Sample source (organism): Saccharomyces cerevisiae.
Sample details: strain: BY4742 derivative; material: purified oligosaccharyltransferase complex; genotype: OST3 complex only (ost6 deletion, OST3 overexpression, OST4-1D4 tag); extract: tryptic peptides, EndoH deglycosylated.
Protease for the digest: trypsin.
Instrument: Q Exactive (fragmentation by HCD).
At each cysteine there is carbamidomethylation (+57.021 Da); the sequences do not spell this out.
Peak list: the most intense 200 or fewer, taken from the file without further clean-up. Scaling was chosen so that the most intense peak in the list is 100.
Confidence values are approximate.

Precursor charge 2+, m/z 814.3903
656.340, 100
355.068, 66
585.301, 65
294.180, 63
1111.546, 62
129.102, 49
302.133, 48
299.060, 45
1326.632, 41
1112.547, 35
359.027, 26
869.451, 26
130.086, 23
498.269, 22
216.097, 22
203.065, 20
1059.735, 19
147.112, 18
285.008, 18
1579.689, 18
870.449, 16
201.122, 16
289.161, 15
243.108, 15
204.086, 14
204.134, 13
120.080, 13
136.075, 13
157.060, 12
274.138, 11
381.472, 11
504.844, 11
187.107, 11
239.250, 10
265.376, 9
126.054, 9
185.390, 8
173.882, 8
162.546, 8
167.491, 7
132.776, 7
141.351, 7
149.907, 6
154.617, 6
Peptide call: SDVSQNQNVASGFFK (very high)
PTMs: none; Chemical formula: C70H106N20O25; Monoisotopic mass: 1626.7638 Da; Precursor error: +1.4 ppm; Backbone bonds with an ion: 9 of 14; Measured neutral mass: 1626.766 Da
Ions assigned:
  120.080 immonium F
  129.102 y1-H2O
  130.086 y1-NH3
  147.112 y1
  187.107 int. VS
  203.065 b2
  216.097 int. SQ
  243.108 int. QN
  274.138 a3
  294.180 y2
  302.133 b3
  498.269 y4
  585.301 y5
  656.340 y6
  869.451 y8
  870.449 y8 isotope
  1111.546 y10
  1112.547 y10 isotope
  1326.632 y12